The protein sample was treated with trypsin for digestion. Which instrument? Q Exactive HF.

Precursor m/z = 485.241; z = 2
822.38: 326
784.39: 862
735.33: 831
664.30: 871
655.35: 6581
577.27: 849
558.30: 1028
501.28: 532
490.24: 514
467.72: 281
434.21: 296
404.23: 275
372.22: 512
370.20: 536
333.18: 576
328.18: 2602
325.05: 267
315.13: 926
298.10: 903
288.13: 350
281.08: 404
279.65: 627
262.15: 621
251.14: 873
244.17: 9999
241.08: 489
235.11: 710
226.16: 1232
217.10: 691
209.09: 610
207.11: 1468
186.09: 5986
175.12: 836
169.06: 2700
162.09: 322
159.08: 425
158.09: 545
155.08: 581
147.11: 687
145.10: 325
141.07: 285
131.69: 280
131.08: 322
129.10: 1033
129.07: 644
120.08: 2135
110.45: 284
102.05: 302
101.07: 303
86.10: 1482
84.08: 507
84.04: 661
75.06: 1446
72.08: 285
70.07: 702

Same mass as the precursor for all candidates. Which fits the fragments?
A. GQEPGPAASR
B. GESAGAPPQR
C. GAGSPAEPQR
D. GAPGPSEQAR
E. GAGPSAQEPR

A.

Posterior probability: 0.99
Labelled peaks: y1 +R 175.12, y2 +S 262.15, y3 +A 333.18, y4 +A 404.23, y5 +P 501.28, y5 2+ 251.14, y6 +G 558.30, y6 2+ 279.65, y7 +P 655.35, y7 2+ 328.18, y8 +E 784.39, b2 +GQ 186.09, b3 +E 315.13, b2-NH3 169.06, b3-NH3 298.10, a2 158.09, internal-AS-CO 131.08, internal-AS-H2O 141.07, internal-PG 155.08, internal-AS 159.08, Imm-P 70.07, Imm-E-H2O 84.04, Imm-Q 101.07, Imm-E 102.05